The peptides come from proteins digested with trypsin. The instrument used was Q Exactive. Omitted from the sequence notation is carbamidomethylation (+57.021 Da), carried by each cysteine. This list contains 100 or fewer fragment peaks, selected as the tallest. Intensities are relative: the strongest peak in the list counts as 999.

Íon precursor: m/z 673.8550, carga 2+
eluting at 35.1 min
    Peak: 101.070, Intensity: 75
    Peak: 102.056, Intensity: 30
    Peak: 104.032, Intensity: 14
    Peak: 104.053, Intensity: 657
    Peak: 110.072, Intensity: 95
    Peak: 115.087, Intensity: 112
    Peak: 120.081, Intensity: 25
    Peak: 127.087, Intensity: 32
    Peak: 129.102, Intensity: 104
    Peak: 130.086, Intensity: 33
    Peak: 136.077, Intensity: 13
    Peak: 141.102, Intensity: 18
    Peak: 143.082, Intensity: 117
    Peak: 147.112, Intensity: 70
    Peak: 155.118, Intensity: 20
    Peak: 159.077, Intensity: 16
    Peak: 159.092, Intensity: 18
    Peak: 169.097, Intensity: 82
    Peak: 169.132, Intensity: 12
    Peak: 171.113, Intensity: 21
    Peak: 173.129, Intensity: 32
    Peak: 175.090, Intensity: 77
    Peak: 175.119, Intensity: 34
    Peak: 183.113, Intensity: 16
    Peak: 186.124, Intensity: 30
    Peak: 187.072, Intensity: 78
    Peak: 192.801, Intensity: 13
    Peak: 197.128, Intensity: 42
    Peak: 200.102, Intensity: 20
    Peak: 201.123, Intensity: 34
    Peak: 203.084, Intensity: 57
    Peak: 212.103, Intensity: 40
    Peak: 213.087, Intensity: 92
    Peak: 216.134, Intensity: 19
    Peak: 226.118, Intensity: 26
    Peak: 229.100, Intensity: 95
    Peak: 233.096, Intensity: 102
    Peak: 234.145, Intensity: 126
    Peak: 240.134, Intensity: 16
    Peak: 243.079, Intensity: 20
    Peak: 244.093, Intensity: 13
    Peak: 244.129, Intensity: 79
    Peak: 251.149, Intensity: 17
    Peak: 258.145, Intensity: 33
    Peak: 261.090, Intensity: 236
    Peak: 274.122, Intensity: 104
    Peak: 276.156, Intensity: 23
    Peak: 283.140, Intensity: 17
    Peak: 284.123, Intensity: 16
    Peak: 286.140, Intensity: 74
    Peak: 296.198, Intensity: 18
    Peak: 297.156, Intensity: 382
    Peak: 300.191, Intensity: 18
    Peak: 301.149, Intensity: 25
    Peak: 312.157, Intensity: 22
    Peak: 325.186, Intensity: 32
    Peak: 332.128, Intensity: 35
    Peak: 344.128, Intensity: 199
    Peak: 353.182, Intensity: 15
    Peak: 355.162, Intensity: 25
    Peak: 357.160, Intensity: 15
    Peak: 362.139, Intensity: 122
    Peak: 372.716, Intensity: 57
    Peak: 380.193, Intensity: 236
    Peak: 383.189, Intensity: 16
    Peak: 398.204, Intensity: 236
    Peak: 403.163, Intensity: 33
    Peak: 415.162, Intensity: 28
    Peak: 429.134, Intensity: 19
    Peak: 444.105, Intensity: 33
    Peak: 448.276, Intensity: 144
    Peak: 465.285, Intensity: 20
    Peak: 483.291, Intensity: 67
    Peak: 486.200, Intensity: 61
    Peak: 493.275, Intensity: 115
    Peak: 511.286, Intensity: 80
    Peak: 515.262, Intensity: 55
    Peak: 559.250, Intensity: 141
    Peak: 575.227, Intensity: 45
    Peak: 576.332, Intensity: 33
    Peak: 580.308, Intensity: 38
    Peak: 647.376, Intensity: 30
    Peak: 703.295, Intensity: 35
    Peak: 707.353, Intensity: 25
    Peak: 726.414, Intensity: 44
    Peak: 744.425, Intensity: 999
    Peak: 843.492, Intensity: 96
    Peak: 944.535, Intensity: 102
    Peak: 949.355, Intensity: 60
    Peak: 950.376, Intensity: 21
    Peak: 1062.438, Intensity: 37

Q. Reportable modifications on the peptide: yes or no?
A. The answer is no.

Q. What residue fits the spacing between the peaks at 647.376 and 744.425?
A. The spacing comes out at 97.049. That corresponds to proline (P), residue mass 97.053.

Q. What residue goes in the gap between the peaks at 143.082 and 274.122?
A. The step is 131.040; methionine (M) has residue mass 131.040 and matches it.

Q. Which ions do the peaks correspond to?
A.
* 147.112 = y1
* 234.145 = y2
* 448.276 = y4
* 576.332 = y5
* 647.376 = y6
* 744.425 = y7
* 372.716 = y7 2+
* 843.492 = y8
* 944.535 = y9
* 143.082 = b2
* 274.122 = b3
* 403.163 = b4
* 129.102 = y1-H2O
* 130.086 = y1-NH3
* 216.134 = y2-H2O
* 726.414 = y7-H2O
* 486.200 = b5-H2O
* 115.087 = a2
* 141.102 = int PA-CO
* 169.097 = int PA
* 169.132 = int VP-CO
* 173.129 = int TV-CO
* 175.090 = int AM-CO
* 183.113 = int TV-H2O
* 197.128 = int VP
* 200.102 = int AQ
* 201.123 = int TV
* 203.084 = int AM
* 233.096 = int ME-CO
* 243.079 = int ME-H2O
* 261.090 = int ME
* 283.140 = int AQT-H2O
* 297.156 = int PAQ
* 301.149 = int AQT
* 332.128 = int AME
* 344.128 = int MET-H2O
* 362.139 = int MET
* 398.204 = int PAQT
* 511.286 = int PAQTI
* 101.070 = imm. Q
* 102.056 = imm. E
* 104.053 = imm. M

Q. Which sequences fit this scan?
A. {"AAMETVPAQTISK": 0.99}

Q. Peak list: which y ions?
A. y1, y2, y4, y5, y6, y7, y8 and y9.